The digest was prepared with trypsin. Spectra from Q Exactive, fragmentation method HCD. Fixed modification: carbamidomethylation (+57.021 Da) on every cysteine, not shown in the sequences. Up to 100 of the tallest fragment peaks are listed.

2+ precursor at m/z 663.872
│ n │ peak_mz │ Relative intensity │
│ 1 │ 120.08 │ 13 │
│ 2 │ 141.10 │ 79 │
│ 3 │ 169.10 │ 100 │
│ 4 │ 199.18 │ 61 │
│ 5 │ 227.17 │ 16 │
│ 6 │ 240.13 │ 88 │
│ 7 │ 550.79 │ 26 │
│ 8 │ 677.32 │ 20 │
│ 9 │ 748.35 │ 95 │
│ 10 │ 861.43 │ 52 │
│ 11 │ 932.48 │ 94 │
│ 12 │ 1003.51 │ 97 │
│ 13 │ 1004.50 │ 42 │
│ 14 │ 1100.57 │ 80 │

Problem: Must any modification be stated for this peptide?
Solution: Negative.

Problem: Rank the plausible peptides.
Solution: LLPAALACWGVR - 99%

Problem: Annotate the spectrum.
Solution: 141.10 (internal-PA-CO), 169.10 (internal-PA), 199.18 (a2), 227.17 (b2), 240.13 (internal-PAA), 550.79 (y10++), 677.32 (y5), 748.35 (y6), 861.43 (y7), 932.48 (y8), 1003.51 (y9), 1100.57 (y10)

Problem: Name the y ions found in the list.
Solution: y5, y6, y7, y8, y9 and y10.

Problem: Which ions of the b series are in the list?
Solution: b2.

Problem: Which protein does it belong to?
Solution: Mesothelin (MSLN, Q13421), residues 162 to 173.

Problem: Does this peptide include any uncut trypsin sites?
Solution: None.